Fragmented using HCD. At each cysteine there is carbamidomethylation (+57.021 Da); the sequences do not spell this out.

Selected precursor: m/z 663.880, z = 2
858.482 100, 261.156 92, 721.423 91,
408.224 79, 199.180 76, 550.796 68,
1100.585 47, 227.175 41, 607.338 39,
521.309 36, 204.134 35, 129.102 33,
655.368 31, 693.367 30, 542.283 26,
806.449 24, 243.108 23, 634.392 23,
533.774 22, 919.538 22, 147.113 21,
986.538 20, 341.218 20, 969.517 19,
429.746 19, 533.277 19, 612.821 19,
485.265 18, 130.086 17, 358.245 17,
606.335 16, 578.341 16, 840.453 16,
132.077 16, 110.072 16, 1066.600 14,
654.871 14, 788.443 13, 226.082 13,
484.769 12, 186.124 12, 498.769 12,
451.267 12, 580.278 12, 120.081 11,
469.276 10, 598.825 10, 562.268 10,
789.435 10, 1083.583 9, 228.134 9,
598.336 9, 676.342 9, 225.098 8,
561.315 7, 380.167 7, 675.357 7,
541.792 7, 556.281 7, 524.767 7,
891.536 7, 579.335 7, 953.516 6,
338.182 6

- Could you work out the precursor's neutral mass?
  The m/z less the proton mass (1.00728), all multiplied by 2, is 1325.745 Da.

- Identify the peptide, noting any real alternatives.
  LLNQHSLLFGGK
Probability: 0.99

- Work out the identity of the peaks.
  110.072 imm. H | 120.081 imm. F | 129.102 y1-H2O | 130.086 y1-NH3 | 147.113 y1 | 186.124 y2-H2O | 199.180 a2 | 204.134 y2 | 225.098 int. HS | 227.175 b2 | 228.134 int. LN | 243.108 int. NQ | 261.156 y3 | 338.182 b6-H2O(2+) | 341.218 b3 | 380.167 int. NQH | 408.224 y4 | 429.746 y8(2+) | 451.267 b4-H2O | 469.276 b4 | 484.769 y9-H2O(2+) | 485.265 y9-NH3(2+) | 521.309 y5 | 541.792 y10-H2O(2+) | 542.283 y10-NH3(2+) | 550.796 y10(2+) | 578.341 a5 | 598.336 y11-H2O(2+) | 598.825 y11-NH3(2+) | 606.335 b5 | 607.338 y11(2+) | 634.392 y6 | 654.871 precursor-H2O(2+) | 655.368 precursor-NH3(2+) | 675.357 b6-H2O | 676.342 b6-NH3 | 693.367 b6 | 721.423 y7 | 788.443 b7-H2O | 806.449 b7 | 858.482 y8 | 891.536 a8 | 919.538 b8 | 969.517 y9-NH3 | 986.538 y9 | 1066.600 b9 | 1100.585 y10

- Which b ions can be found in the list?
  b2, b3, b4, b5, b6, b7, b8 and b9.

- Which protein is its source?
  [Pyruvate dehydrogenase (acetyl-transferring)] kinase isozyme 1, mitochondrial (PDK1, Q15118), residues 194 to 205.

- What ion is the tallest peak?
  For m/z 858.482, the assignment is y8: the last 8 residues (HSLLFGGK), charge 1+.

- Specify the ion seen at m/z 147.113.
  The ion observed at m/z 147.113 is y1. It represents the last residue (K), charge 1+.